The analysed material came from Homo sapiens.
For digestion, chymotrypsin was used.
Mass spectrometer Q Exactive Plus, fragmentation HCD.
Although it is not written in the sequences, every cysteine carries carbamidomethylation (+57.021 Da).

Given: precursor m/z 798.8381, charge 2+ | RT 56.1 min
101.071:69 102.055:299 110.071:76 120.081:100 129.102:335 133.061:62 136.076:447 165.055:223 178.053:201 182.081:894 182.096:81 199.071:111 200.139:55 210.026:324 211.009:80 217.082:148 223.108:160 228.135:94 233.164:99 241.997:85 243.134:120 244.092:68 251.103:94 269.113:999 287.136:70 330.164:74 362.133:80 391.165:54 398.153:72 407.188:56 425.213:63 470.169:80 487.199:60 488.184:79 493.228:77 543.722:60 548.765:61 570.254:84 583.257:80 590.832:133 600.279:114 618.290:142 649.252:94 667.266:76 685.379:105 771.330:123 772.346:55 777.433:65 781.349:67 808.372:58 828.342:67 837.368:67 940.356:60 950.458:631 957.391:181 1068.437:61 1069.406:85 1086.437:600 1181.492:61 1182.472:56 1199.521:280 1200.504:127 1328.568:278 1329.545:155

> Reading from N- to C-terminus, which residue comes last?
Tyrosine (Y)

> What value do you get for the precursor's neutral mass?
1595.662 Da. Working: subtract the proton mass 1.00728 from the m/z, then multiply by 2.

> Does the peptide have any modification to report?
Negative.

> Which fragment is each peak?
y1 +Y	182.08
y2 +S	269.11
y3 +E	398.15
b3 +KYD	407.19
b4 +Y	570.25
b6 +NS	771.33
b8 +GE	957.39
b9 +E	1086.44
b9(2+)	543.72
b10 +L	1199.52
b11 +E	1328.57
y2-18	251.10
y4-18	493.23
b5-17	667.27
b9-17	1069.41
ES-18 internal	199.07
ES internal	217.08
EL internal	243.13
LES internal	330.16
immonium E	102.06
immonium Y	136.08

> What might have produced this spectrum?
{"KYDYNSGEELESY": 0.99}